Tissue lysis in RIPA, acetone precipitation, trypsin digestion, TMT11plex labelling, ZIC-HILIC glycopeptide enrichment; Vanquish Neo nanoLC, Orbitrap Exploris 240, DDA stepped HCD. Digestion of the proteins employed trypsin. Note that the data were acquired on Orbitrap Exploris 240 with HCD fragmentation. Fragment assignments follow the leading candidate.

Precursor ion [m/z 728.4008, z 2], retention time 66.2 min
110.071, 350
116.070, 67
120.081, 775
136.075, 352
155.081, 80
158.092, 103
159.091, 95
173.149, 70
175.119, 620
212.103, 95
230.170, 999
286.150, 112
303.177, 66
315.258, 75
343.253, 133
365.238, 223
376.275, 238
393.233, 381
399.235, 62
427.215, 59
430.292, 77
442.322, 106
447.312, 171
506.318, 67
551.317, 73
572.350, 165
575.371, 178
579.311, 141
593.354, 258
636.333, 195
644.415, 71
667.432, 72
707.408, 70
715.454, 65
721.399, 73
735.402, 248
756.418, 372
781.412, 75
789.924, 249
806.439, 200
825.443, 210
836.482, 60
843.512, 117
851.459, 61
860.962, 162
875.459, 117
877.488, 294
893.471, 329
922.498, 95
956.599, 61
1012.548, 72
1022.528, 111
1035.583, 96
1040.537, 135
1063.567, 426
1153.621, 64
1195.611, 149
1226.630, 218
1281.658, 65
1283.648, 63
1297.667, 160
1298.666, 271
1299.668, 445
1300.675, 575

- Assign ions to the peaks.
  230.17 cleaved tag, 120.08 imm(F), 175.12 y(1), 1063.57 y(9), 393.23 b(1), 136.08 imm(Y), 893.47 b(6), 877.49 y(8), 735.40 b(4), 365.24 a(1), 806.44 b(5), 636.33 b(3), 579.31 b(2), 1040.54 b(7), 875.46 b(6)-H2O, 286.15 y(2)-NH3, 1022.53 b(7)-H2O, 158.09 y(1)-NH3, 159.09 imm(W), 721.40 y(6), 551.32 a(2), 1012.55 a(7), 707.41 a(4), 303.18 y(2), 1153.62 b(8), 399.24 y(3)-NH3

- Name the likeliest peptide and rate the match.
  [TMT6plex]-YWGVASFLQR
Match probability: 99%

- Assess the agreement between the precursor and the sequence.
  Calculation gives m/z 728.4009, hence an error of -0.2 ppm.

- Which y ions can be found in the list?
  y1, y2, y6, y8 and y9.

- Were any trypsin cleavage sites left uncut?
  No, none.

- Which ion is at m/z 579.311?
  The signal at m/z 579.311 is annotated b(2): the first 2 residues (YW), charge 1+.